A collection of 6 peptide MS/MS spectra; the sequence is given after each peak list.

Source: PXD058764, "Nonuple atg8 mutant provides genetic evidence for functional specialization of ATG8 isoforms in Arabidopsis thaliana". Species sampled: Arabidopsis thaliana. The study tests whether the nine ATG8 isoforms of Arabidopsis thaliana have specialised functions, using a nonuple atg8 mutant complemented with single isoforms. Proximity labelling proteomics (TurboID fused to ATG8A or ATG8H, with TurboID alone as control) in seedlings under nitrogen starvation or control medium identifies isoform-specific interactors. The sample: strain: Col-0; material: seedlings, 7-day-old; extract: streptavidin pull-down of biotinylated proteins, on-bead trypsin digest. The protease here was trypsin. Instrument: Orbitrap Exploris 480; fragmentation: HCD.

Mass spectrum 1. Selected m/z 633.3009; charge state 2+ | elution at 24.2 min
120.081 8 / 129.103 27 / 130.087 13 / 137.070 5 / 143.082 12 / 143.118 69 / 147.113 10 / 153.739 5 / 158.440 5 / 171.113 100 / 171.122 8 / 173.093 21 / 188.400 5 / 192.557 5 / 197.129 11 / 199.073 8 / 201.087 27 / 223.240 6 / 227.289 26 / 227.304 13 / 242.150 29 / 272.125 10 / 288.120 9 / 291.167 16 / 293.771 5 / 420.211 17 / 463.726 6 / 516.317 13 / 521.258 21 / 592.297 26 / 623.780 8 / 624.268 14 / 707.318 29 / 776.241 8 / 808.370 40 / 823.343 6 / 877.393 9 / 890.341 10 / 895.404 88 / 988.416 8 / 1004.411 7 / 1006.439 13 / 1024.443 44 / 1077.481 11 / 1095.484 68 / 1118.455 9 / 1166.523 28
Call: VAAESTDATEGSK 90%
Modifications: none
Theoretical neutral mass: 1264.5783 Da
Precursor error: +7.1 ppm
Bonds covered: 11 of 12
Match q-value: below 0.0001
Stretches of unproven order: G11-S12
Explained peaks: 171.113: b2; 895.404: y9; 143.118: a2; 1095.484: y11; 1024.443: y10; 808.370: y8; 242.150: b3; 707.318: y7; 1166.523: y12; 129.103: y1-H2O; 201.087: int AE; 592.297: y6; 521.258: y5; 173.093: int AT; 420.211: y4; 291.167: y3; 1006.439: y10-H2O; 130.087: y1-NH3; 143.082: int AA; 1077.481: y11-H2O; 147.113: y1; 272.125: int AAE; 288.120: int AES; 877.393: y9-H2O

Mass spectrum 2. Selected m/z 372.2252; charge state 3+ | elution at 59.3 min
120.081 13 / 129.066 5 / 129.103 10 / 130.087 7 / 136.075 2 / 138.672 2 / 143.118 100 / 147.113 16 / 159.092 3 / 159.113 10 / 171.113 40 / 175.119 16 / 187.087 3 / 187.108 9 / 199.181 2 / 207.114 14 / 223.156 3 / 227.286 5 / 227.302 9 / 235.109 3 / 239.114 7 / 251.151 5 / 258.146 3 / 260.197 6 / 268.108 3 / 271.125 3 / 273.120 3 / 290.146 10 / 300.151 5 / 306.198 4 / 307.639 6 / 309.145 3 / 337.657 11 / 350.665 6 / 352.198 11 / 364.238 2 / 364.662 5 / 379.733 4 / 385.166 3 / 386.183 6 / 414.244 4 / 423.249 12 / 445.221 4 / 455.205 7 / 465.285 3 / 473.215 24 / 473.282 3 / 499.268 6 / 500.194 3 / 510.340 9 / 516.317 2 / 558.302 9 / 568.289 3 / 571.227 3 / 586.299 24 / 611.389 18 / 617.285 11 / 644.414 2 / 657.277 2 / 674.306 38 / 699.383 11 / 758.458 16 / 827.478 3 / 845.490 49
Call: VAVSFTHIIK 99%
Modifications: none
Theoretical neutral mass: 1113.6546 Da
Precursor error: -0.8 ppm
Bonds covered: 7 of 9
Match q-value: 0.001
Stretches of unproven order: V1-A2, H7-I8
Explained peaks: 143.118: a2; 845.490: y7; 171.113: b2; 473.215: int SFTH; 611.389: y5; 758.458: y6; 147.113: y1; 207.114: int SF-CO; 120.081: Imm-F; 423.249: y7++; 352.198: int THI; 159.113: int VS-CO; 129.103: y1-H2O; 510.340: y4; 187.108: int VS; 130.087: y1-NH3; 239.114: int TH; 260.197: y2; 386.183: int FTH; 499.268: int FTHI; 251.151: int HI; 414.244: y7-H2O++; 306.198: y5++; 379.733: y6++; 258.146: int AVS; 235.109: int SF; 223.156: int HI-CO; 465.285: int THII; 827.478: y7-H2O; 364.238: int HII

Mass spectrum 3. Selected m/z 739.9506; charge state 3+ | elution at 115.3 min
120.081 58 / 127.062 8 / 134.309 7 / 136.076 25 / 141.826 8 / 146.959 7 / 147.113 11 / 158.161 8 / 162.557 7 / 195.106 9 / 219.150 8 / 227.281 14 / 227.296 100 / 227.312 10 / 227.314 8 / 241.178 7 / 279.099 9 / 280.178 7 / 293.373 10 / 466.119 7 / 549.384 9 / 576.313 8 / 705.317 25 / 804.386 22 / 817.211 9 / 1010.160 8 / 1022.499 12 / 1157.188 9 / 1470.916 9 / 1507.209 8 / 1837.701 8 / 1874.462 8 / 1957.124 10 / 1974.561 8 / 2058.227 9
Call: C[Methylthio]GDFC[Methylthio]QATYDAFVNDQNSK 90%
Modifications: methylthio (MMTS) blocking on C1 and methylthio (MMTS) blocking on C5
Theoretical neutral mass: 2216.8271 Da
Precursor error: +1.3 ppm
Bonds covered: 5 of 18
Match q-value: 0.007
Stretches of unproven order: C1-A7, T8-D10, A11-F12, N14-S18
Explained peaks: 120.081: Imm-F; 705.317: y6; 136.076: Imm-Y; 804.386: y7; 1022.499: y9; 147.113: y1; 817.211: b7

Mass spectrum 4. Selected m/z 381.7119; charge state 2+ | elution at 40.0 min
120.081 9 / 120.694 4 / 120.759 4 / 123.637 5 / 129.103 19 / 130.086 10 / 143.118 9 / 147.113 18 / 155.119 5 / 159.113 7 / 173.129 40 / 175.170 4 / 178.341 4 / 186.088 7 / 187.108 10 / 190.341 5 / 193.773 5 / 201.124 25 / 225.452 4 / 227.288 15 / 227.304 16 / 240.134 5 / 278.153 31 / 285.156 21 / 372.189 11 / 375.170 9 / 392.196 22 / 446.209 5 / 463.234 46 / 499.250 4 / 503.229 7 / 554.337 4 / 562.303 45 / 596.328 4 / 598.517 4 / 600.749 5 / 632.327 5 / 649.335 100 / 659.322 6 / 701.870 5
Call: LSVANMK 99%
Modifications: none
Theoretical neutral mass: 761.4106 Da
Precursor error: -1.7 ppm
Bonds covered: 6 of 6
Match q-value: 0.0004
Stretches of unproven order: none
Explained peaks: 649.335: y6; 463.234: y4; 562.303: y5; 173.129: a2; 278.153: y2; 201.124: b2; 392.196: y3; 285.156: int VAN; 129.103: y1-H2O; 147.113: y1; 372.189: int SVAN; 187.108: int SV; 130.086: y1-NH3; 375.170: y3-NH3; 159.113: int SV-CO; 186.088: int AN; 446.209: y4-NH3

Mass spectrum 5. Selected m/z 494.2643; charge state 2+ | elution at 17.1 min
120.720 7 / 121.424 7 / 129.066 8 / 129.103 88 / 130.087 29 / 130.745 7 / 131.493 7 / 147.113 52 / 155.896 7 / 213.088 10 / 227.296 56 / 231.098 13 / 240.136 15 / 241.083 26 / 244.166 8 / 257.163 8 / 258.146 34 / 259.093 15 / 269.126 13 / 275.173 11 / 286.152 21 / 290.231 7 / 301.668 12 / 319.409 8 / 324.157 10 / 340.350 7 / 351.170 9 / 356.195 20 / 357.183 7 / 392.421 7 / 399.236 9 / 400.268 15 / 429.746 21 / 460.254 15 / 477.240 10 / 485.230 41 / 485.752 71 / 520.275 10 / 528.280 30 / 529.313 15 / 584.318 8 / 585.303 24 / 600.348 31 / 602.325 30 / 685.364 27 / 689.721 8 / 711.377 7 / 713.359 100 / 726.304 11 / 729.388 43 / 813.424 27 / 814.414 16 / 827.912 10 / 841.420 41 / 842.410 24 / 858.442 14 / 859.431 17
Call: ERIEGQQK 99%
Modifications: none
Theoretical neutral mass: 986.5145 Da
Precursor error: -0.5 ppm
Bonds covered: 7 of 7
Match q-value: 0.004
Stretches of unproven order: none
Explained peaks: 713.359: b6; 129.103: y1-H2O; 485.752: precursor-NH3++; 147.113: y1; 841.420: b7; 258.146: y2-NH3; 528.280: b4; 130.087: y1-NH3; 813.424: a7; 685.364: a6; 585.303: b5; 429.746: y7++; 286.152: b2; 460.254: y4; 269.126: b2-NH3; 275.173: y2; 399.236: b3; 257.163: y2-H2O; 357.183: b6++

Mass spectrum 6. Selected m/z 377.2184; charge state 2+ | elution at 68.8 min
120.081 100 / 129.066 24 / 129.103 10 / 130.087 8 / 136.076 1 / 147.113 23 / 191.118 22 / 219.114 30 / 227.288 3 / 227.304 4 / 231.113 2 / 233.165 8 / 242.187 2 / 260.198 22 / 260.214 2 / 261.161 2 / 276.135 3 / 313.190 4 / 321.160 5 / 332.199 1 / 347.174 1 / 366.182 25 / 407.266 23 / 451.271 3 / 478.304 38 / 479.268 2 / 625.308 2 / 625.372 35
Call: GAFAFIK 99%
Modifications: none
Theoretical neutral mass: 752.4221 Da
Precursor error: +0.2 ppm
Bonds covered: 5 of 6
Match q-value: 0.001
Stretches of unproven order: G1-A2
Explained peaks: 120.081: Imm-F; 478.304: y4; 625.372: y5; 219.114: int AF; 366.182: int FAF; 129.066: b2; 407.266: y3; 147.113: y1; 260.198: y2; 191.118: int AF-CO; 129.103: y1-H2O; 130.087: y1-NH3; 233.165: int FI-CO; 313.190: y5++; 276.135: b3; 242.187: y2-H2O; 261.161: int FI; 479.268: int FAFI; 332.199: int AFI; 347.174: b4